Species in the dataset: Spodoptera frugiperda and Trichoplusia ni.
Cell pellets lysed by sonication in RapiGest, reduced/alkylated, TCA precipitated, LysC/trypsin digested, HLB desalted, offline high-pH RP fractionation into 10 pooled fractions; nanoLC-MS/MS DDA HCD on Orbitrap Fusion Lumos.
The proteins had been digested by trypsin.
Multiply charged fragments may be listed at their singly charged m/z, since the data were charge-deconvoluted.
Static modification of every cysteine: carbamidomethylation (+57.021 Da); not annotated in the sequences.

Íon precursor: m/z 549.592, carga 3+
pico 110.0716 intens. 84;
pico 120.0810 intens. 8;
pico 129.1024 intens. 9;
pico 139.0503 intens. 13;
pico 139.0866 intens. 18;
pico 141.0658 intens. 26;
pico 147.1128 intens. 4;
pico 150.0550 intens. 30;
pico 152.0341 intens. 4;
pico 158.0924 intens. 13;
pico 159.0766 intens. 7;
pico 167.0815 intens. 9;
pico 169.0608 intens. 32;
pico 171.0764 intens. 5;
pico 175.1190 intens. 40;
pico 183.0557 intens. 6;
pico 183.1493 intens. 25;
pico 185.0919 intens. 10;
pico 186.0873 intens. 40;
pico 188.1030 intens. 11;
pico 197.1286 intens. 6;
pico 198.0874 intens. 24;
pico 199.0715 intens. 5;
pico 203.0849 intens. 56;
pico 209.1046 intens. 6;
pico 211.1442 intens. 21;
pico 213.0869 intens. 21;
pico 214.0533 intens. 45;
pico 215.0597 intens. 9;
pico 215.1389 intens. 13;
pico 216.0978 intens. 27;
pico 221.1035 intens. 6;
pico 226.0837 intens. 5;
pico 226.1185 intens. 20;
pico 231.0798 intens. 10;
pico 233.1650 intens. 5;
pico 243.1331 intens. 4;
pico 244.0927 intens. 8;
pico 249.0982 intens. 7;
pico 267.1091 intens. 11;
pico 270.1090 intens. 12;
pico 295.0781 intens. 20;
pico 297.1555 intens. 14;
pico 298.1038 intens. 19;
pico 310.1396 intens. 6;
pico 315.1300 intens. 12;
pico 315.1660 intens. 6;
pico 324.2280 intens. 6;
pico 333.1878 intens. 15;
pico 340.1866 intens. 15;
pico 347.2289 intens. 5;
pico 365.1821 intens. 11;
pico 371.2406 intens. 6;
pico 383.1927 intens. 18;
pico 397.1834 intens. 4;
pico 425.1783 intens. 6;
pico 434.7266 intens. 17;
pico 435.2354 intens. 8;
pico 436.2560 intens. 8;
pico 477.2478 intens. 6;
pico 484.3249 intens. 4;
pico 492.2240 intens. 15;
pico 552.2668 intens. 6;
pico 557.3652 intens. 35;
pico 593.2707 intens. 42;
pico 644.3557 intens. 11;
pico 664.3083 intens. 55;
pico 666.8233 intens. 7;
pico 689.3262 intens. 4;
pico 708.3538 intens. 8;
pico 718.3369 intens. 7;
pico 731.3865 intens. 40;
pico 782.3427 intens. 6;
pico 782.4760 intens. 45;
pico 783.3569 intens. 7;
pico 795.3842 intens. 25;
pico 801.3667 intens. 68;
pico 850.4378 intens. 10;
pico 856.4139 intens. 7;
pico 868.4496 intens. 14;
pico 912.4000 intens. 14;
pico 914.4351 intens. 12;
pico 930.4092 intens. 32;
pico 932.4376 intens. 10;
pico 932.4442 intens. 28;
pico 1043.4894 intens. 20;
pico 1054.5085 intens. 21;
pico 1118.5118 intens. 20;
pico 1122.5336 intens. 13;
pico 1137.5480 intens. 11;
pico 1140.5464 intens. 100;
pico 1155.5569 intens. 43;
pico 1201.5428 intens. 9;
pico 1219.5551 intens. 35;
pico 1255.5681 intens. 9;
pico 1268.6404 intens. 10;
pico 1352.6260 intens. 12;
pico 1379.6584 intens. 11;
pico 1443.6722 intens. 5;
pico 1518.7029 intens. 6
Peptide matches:
#1 ANELTGEHSCIM[Oxidation]LR: almost certain, 99%
PTMs: oxidation on M12
Chemical formula: C66H111N21O24S2
Matched intensity: 31%
Bonds covered: 9 of 13
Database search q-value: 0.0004
Observed mass: 1645.754 Da
Residues whose order the peaks leave open: A1-N2, G6-E7, C10-I11, M12-L13
Matched peaks: 110.0716 imm(H); 158.0924 a2; 169.0608 b2-NH3; 175.1190 y1; 186.0873 b2; 298.1038 b3-NH3; 315.1300 b3; 371.2406 y3-CH4SO; 425.1783 internal-TGEH; 435.2354 y3; 484.3249 y4-CH4SO; 644.3557 y5-CH4SO; 666.8233 y11++; 708.3538 y5; 731.3865 y6-CH4SO; 795.3842 y6; 868.4496 y7-CH4SO; 914.4351 y7-H2O; 932.4442 y7; 1054.5085 y9-CH4SO; 1118.5118 y9; 1155.5569 y10-CH4SO; 1201.5428 y10-H2O; 1219.5551 y10; 1268.6404 y11-CH4SO; 1443.6722 y12-H2O